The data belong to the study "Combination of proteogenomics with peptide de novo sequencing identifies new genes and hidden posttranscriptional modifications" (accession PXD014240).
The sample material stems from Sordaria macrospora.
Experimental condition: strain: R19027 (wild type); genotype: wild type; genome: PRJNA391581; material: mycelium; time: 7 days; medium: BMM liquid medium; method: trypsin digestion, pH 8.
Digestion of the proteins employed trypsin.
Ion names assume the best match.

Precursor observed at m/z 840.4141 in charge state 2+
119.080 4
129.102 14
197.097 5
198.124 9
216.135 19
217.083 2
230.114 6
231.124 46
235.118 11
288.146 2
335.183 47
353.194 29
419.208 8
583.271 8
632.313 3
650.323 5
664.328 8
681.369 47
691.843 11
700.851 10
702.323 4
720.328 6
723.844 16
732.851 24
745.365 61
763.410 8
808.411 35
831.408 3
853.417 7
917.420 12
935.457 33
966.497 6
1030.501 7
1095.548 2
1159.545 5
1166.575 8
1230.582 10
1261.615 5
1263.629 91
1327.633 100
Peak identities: 419.21: y3 +PM[Oxidation]R; 745.37: y6 +PTQ; 917.42: y8 +GD; 1030.50: y9 +L; 1159.55: y10 +E; 1230.58: y11 +A; 1327.63: y12 +P; 664.33: y12^2+; 732.85: y13^2+ +H; 216.14: b2 +SK; 353.19: b3 +H; 650.32: b6 +PAE; 763.41: b7 +L; 935.46: b9 +GD; 1261.62: b12 +PTQ; 681.37: y6-CH4SO; 853.42: y8-CH4SO; 966.50: y9-CH4SO; 1095.55: y10-CH4SO; 1166.58: y11-CH4SO; 1263.63: y12-CH4SO; 700.85: y13-CH4SO^2+; 723.84: y13-H2O^2+; 198.12: b2-H2O; 335.18: b3-H2O; 632.31: b6-H2O; 808.41: p-CH4SO^2+; 831.41: p-H2O^2+; 230.11: internal TQ; 235.12: internal HP; 583.27: internal PAELGD
Ranked matches:
#1 SKHPAELGDPTQPM[Oxidation]R, 0.99
PTMs: oxidation on M14
Theoretical neutral mass: 1678.8097 Da
Explained intensity: 87%
Backbone bonds with an ion: 8 of 14
From protein: Ubiquitin carboxyl-terminal hydrolase (SMACR_09023, A0A8S8ZXH7)
Taxon: Sordaria macrospora
Measured neutral mass: 1678.814 Da
Order not fixed by the main ion series: S1-K2, G8-D9, P10-Q12, P13-R15